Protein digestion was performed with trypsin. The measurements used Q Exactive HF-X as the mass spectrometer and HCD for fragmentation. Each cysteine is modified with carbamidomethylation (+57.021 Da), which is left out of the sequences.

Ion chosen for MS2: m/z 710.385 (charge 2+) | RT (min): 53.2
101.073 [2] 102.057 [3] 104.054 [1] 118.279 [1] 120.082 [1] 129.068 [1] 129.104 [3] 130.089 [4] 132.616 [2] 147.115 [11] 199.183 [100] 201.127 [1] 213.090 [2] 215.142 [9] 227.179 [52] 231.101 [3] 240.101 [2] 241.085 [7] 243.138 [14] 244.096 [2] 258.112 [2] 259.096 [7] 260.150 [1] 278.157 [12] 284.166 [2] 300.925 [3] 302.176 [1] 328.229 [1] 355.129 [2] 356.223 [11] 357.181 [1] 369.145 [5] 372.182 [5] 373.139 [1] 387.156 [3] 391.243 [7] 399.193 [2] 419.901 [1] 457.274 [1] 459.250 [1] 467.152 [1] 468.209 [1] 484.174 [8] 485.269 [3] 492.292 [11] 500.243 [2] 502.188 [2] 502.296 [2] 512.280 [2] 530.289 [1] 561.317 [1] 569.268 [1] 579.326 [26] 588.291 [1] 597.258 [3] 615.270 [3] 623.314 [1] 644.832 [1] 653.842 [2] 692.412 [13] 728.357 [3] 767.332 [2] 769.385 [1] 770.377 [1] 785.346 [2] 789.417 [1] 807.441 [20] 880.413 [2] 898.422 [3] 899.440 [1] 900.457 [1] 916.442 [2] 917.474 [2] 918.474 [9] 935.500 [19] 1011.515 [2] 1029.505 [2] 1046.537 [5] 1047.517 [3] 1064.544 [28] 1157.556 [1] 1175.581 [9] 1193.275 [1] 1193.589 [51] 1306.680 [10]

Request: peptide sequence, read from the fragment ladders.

Precursor neutral mass is 1418.755 Da (m/z 710.385, charge state 2+).

We read the y series from the C-terminus, starting from water plus a proton (19.018):
y1 147.115: +128.097 = K
y2 278.157: +131.042 = M
y3 391.243: +113.086 = L/I
y4 492.292: +101.049 = T
y5 579.326: +87.034 = S
y6 692.412: +113.086 = L/I
y7 807.441: +115.029 = D
y8 935.500: +128.059 = Q
y9 1064.544: +129.044 = E
y10 1193.589: +129.045 = E
y11 1306.680: +113.091 = L/I
MH+ exceeds the last y ion by 113.08, corresponding to L/I

Starting from a proton (1.007), the b series reads from the N-terminus:
b2 227.179: +226.172 = possibly L/I + L/I
b3 356.223: +129.044 = E
b4 485.269: +129.046 = E
b6 728.357: +243.088 = possibly D + Q, or E + N, or G + W (order not shown)

Answer: the peptide is ILEEQDLSTLMK, with calculated mass 1418.733 Da. The masses do not tell L from I, so that choice is not read from the ladders.

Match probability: 0.99
Fragment assignments:
- 199.183: a(2)
- 227.179: b(2)
- 1193.589: y(10)
- 1064.544: y(9)
- 579.326: y(5)
- 807.441: y(7)
- 935.500: y(8)
- 243.138: int(LE)
- 692.412: y(6)
- 278.157: y(2)
- 356.223: b(3)
- 492.292: y(4)
- 147.115: y(1)
- 1306.680: y(11)
- 918.474: y(8)-NH3
- 215.142: int(TL)
- 1175.581: y(10)-H2O
- 391.243: y(3)
- 259.096: int(EE)
- 241.085: int(EE-H2O)
- 1046.537: y(9)-H2O
- 369.145: int(EEQ-H2O)
- 372.182: int(LEE)
- 130.089: y(1)-NH3
- 231.101: int(EE-CO)
- 485.269: b(4)
- 102.057: E immonium
- 129.104: y(1)-H2O
- 1047.517: y(9)-NH3
- 728.357: b(6)
- 387.156: int(EEQ)
- 101.073: Q immonium
- 355.129: int(EQD-H2O)
- 258.112: int(EQ)
- 502.188: int(EEQD)
- 653.842: y(11)++
- 244.096: int(QD)
- 240.101: int(EQ-H2O)
- 500.243: int(LEEQ)
- 1011.515: b(9)-H2O
- 284.166: int(LST-H2O)
- 328.229: a(3)
- 459.250: y(8)-H2O++
- 588.291: y(10)-H2O++
- 104.054: M immonium
- 373.139: int(EQD)
- 644.832: y(11)-H2O++
- 357.181: int(QDL)
- 561.317: y(5)-H2O
- 457.274: a(4)
- 302.176: int(LST)
- 201.127: int(LS)